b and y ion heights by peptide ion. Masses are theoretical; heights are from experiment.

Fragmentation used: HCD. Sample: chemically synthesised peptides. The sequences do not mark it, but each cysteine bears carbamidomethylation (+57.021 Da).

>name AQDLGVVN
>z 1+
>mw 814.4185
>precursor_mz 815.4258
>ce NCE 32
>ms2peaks
> 133.061 [6.0] y1
> 200.103 [29.0] b2
> 232.129 [24.0] y2
> 315.130 [100.0] b3
> 331.198 [2.0] y3
> 388.219 [4.0] y4
> 428.214 [8.0] b4
> 485.235 [32.0] b5
> 501.303 [6.0] y5
> 584.304 [56.0] b6
> 616.330 [2.0] y6
> 683.372 [10.0] b7
$$$$

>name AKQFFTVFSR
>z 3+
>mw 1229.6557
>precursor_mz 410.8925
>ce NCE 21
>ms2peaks
> 175.119 [4.0] y1
> 200.139 [3.0] b2
> 205.113 [7.0] y3++
> 254.648 [6.0] y4++
> 262.151 [12.0] y2
> 305.171 [2.0] y5++
> 311.671 [1.0] b5++
> 328.198 [1.0] b3
> 362.195 [5.0] b6++
> 409.219 [100.0] y3
> 411.729 [5.0] b7++
> 475.266 [9.0] b4
> 508.288 [39.0] y4
> 580.317 [2.0] y9++
> 609.336 [29.0] y5
> 622.335 [7.0] b5
> 723.382 [15.0] b6
> 822.451 [3.0] b7
$$$$

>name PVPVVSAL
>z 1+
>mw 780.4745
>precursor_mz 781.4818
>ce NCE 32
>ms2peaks
> 197.128 [100.0] b2
> 203.139 [7.0] y2
> 290.171 [3.0] y3
> 294.181 [19.0] b3
> 389.239 [13.0] y4
> 393.250 [36.0] b4
> 492.318 [16.0] b5
> 579.350 [6.0] b6
> 585.361 [56.0] y6
> 650.387 [5.0] b7
$$$$

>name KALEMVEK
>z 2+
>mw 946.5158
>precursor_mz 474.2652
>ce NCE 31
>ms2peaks
> 147.113 [34.3] y1
> 200.139 [8.1] b2
> 276.155 [28.3] y2
> 313.223 [5.0] b3
> 375.224 [17.2] y3
> 442.266 [5.0] b4
> 506.264 [22.2] y4
> 573.307 [11.1] b5
> 635.307 [21.2] y5
> 672.375 [14.1] b6
> 748.391 [61.6] y6
> 801.417 [10.1] b7
> 819.428 [100.0] y7
$$$$

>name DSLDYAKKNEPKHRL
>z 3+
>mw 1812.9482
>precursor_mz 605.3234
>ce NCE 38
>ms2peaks
> 203.066 [73.0] b2
> 288.203 [2.0] y2
> 316.150 [22.0] b3
> 325.708 [4.0] y5++
> 425.262 [4.0] y3
> 431.177 [24.0] b4
> 447.251 [1.0] y7++
> 511.299 [4.0] y8++
> 575.346 [4.0] y9++
> 594.241 [2.0] b5
> 610.865 [71.0] y10++
> 650.410 [3.0] y5
> 692.396 [79.0] y11++
> 749.910 [100.0] y12++
> 806.452 [23.0] y13++
> 849.968 [3.0] y14++
> 893.495 [2.0] y7
> 1220.722 [3.0] y10
$$$$

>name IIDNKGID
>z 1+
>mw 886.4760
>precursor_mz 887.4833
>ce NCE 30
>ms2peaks
> 227.175 [33.0] b2
> 342.202 [29.0] b3
> 432.245 [66.0] y4
> 456.245 [20.0] b4
> 546.288 [42.0] y5
> 584.340 [36.0] b5
> 641.362 [100.0] b6
> 661.315 [38.0] y6
> 754.446 [51.0] b7
$$$$

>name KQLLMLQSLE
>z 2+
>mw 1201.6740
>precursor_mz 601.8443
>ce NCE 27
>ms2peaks
> 148.060 [100.0] y1
> 257.161 [6.0] b2
> 261.145 [64.0] y2
> 348.177 [30.0] y3
> 364.230 [9.0] b6++
> 370.245 [24.0] b3
> 428.260 [18.0] b7++
> 471.776 [41.0] b8++
> 476.235 [24.0] y4
> 483.329 [45.0] b4
> 528.318 [4.0] b9++
> 589.319 [19.0] y5
> 614.369 [57.0] b5
> 720.360 [8.0] y6
> 727.453 [49.0] b6
> 833.444 [3.0] y7
> 855.512 [43.0] b7
> 942.544 [66.0] b8
> 946.528 [1.0] y8
> 1055.628 [22.0] b9
$$$$

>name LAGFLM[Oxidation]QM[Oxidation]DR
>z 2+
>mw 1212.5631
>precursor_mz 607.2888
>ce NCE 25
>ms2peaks
> 175.119 [9.1] y1
> 185.128 [48.5] b2
> 242.150 [27.3] b3
> 290.146 [9.1] y2
> 356.641 [6.1] y5++
> 389.218 [30.3] b4
> 413.183 [33.3] y6++
> 437.181 [12.1] y3
> 486.717 [24.2] y7++
> 502.302 [12.1] b5
> 515.228 [100.0] y8++
> 550.747 [66.7] y9++
> 565.240 [39.4] y4
> 649.338 [6.1] b6
> 712.275 [69.7] y5
> 825.359 [63.6] y6
> 972.428 [9.1] y7
> 1029.449 [54.5] y8
> 1100.486 [9.1] y9
$$$$

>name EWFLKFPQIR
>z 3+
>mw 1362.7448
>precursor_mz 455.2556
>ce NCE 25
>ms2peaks
> 175.119 [3.0] y1
> 257.161 [16.0] y4++
> 288.203 [7.0] y2
> 316.129 [4.0] b2
> 330.695 [3.0] y5++
> 394.742 [61.0] y6++
> 416.262 [8.0] y3
> 451.285 [44.0] y7++
> 463.198 [1.0] b3
> 513.314 [63.0] y4
> 524.819 [100.0] y8++
> 617.858 [3.0] y9++
> 660.383 [43.0] y5
> 788.478 [13.0] y6
$$$$

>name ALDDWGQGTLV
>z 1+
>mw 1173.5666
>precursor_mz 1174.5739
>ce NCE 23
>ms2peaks
> 517.298 [30.0] y5
> 574.320 [47.0] y6
> 601.262 [10.0] b5
> 760.399 [19.0] y7
> 786.342 [58.0] b7
> 843.363 [30.0] b8
> 875.426 [10.0] y8
> 944.411 [83.0] b9
> 1057.495 [100.0] b10
$$$$

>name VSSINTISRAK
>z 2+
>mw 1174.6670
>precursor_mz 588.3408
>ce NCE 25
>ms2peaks
> 461.283 [33.3] y4
> 495.291 [100.0] y9++
> 538.807 [100.0] y10++
> 675.415 [33.3] y6
> 789.458 [100.0] y7
$$$$

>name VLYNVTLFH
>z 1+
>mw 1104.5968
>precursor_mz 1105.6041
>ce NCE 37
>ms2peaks
> 156.077 [100.0] y1
> 213.160 [47.0] b2
> 303.145 [47.0] y2
> 376.223 [13.0] b3
> 416.229 [8.0] y3
> 490.266 [19.0] b4
> 517.277 [8.0] y4
> 589.334 [6.0] b5
> 690.382 [2.0] b6
$$$$

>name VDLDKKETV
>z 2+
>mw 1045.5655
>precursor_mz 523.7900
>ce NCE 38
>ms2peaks
> 118.086 [28.0] y1
> 215.103 [100.0] b2
> 219.134 [53.0] y2
> 302.687 [11.0] y5++
> 360.200 [9.0] y6++
> 416.742 [40.0] y7++
> 443.214 [11.0] b4
> 465.251 [23.0] b8++
> 474.256 [56.0] y8++
> 476.271 [57.0] y4
> 604.366 [63.0] y5
> 699.404 [9.0] b6
> 719.393 [79.0] y6
> 828.446 [18.0] b7
> 832.477 [33.0] y7
> 929.494 [29.0] b8
> 947.504 [51.0] y8
$$$$